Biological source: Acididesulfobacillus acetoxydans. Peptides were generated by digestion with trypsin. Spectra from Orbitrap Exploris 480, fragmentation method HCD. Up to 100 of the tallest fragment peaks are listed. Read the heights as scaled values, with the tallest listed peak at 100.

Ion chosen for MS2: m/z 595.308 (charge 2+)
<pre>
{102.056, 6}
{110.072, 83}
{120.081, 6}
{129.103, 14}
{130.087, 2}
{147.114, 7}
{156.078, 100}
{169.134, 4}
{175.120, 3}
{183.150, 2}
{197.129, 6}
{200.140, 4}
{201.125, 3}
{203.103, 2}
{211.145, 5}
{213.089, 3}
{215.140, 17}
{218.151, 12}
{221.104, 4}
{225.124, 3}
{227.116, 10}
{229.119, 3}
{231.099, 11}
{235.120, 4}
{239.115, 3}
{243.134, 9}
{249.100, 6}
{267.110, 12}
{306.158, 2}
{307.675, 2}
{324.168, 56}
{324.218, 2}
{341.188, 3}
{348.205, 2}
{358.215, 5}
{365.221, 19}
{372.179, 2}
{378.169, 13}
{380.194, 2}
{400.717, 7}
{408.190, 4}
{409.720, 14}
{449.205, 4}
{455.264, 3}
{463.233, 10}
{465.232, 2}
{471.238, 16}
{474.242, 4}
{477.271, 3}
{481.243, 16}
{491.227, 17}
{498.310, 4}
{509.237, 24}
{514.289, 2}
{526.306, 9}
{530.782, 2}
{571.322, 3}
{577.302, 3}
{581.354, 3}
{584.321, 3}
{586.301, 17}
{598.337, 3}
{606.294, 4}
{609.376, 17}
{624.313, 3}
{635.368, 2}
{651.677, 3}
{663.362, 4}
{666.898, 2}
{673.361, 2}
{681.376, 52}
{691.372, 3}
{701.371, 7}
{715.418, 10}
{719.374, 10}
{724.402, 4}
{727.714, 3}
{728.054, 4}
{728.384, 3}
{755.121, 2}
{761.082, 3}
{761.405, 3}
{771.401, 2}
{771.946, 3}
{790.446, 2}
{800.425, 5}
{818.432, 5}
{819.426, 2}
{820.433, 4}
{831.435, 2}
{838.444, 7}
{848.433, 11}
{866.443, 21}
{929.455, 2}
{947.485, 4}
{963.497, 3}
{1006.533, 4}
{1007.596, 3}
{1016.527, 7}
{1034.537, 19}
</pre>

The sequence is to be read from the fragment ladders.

The precursor, m/z 595.308 with charge state 2+, has neutral mass 1188.601 Da.

Stepping through the y ions from the C-terminus, beginning from water plus a proton (19.018):
y1 156.078: +137.060 = H
y2 227.116: +71.038 = A
y3 324.168: +97.052 = P
y4 471.238: +147.070 = F
y5 584.321: +113.083 = L/I
y6 681.376: +97.055 = P
y7 818.432: +137.056 = H
y8 947.485: +129.053 = E
Whole peptide (MH+) minus the last y ion: 242.12 = possibly E + L/I, or K + N (order not shown)

b ladder, starting at 1.007 for a proton, read from the N-terminus:
b2 243.134: +242.127 = possibly E + L/I, or K + N (order not shown)
b3 372.179: +129.045 = E
b4 509.237: +137.058 = H
b5 606.294: +97.057 = P
b6 719.374: +113.080 = L/I
b7 866.443: +147.069 = F
b8 963.497: +97.054 = P
b9 1034.537: +71.040 = A
Spacing between the final b ion and MH+ minus water: 137.06 = H

So far the sequence reads [gap 242.127]EHPLFPAH, with masses in place of the unread parts. Any L could be I.

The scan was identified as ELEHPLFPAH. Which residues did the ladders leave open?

EL weighs 242.127, for the gap of 242.127.
Total: 1188.593 Da calculated, 1188.601 Da from the precursor.

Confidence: very strong, 99%
Fragment assignments:
  102.056 a(1)
  110.072 immonium H
  120.081 immonium F
  156.078 y(1)
  183.150 int. PL-28
  211.145 int. PL
  215.140 a(2)
  225.124 b(2)-18
  227.116 y(2)
  235.120 int. HP
  239.115 int. EH-28
  243.134 b(2)
  249.100 int. EH-18
  267.110 int. EH
  306.158 y(3)-18
  324.168 y(3)
  341.188 y(6)^2+
  348.205 int. HPL
  358.215 int. PLF
  372.179 b(3)
  380.194 int. LEH
  409.720 y(7)^2+
  455.264 int. PLFP
  465.232 y(8)-18^2+
  471.238 y(4)
  474.242 y(8)^2+
  481.243 a(4)
  491.227 b(4)-18
  509.237 b(4)
  526.306 int. PLFPA
  530.782 y(9)^2+
  584.321 y(5)
  586.301 p-18^2+
  606.294 b(5)
  681.376 y(6)
  701.371 b(6)-18
  719.374 b(6)
  818.432 y(7)
  838.444 a(7)
  848.433 b(7)-18
  866.443 b(7)
  929.455 y(8)-18
  947.485 y(8)
  963.497 b(8)
  1006.533 a(9)
  1016.527 b(9)-18
  1034.537 b(9)